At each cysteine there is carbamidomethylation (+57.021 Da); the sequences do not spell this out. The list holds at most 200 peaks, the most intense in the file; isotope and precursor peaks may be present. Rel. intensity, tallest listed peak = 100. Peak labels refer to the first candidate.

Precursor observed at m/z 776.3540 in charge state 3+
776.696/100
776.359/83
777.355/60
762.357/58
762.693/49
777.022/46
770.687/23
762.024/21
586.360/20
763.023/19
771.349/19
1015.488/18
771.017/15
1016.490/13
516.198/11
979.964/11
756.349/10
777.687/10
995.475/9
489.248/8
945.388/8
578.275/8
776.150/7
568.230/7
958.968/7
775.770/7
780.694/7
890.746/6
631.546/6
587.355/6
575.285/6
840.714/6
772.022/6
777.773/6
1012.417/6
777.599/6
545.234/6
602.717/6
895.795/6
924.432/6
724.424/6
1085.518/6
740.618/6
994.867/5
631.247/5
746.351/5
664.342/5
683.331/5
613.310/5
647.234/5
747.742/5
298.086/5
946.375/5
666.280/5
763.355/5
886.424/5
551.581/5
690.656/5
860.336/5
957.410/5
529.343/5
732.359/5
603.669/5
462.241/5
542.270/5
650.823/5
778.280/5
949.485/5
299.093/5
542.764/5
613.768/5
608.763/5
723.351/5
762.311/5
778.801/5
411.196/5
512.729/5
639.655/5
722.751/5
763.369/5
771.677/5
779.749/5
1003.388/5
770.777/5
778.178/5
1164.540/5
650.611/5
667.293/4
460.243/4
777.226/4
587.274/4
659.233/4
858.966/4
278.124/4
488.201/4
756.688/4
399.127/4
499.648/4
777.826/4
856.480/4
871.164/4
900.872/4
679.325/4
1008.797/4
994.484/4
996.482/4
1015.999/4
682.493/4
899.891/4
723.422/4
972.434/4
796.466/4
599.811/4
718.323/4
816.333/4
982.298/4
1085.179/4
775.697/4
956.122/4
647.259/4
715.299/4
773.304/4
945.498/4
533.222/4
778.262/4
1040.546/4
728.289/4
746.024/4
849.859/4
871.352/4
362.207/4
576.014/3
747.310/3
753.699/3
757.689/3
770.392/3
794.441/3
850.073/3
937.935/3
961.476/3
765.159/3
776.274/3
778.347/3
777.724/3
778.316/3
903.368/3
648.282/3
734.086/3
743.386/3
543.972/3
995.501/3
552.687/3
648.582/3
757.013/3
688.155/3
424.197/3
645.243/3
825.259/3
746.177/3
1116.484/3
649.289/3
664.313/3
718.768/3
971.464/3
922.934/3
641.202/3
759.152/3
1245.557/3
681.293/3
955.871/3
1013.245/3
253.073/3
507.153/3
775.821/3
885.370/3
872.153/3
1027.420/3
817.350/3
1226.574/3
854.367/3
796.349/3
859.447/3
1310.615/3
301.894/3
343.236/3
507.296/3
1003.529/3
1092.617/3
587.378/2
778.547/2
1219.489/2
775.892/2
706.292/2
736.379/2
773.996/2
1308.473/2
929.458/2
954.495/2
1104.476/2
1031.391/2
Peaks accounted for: prec³⁺+i at 776.696; prec³⁺ at 776.359; prec-NH3³⁺ at 770.687; y6 at 586.360; prec-NH3³⁺+2i at 771.349; y17²⁺ at 1015.488; prec-NH3³⁺+i at 771.017; b4 at 516.198; y16²⁺ at 979.964; b7 at 945.388; y12-NH3²⁺ at 683.331; y5 at 529.343; y10²⁺ at 542.270; b9-H2O²⁺ at 613.768; prec-NH3³⁺+3i at 771.677; a4 at 488.201; y17²⁺+i at 1015.999; b14²⁺ at 899.891; y7 at 723.422; b6 at 816.333; b13²⁺ at 871.352; y7²⁺ at 362.207; b5 at 645.243; y16-NH3²⁺ at 971.464; y9 at 954.495
Best candidate: CHAFEK[Carbamyl]EWIECAHGIGAIR
Confidence: strong
Molecular formula: C101H151N31O29S2 | Bond coverage: 11 of 18 | Order not shown by the fragments: C1-H2, W8-I9, C11-A12, I15-R19

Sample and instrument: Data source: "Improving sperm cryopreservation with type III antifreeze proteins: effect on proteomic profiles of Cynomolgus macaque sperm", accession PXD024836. Recorded for this sample: organism: Macaca fascicularis; material: sperm. The digestion used trypsin. Source instrument: timsTOF Pro.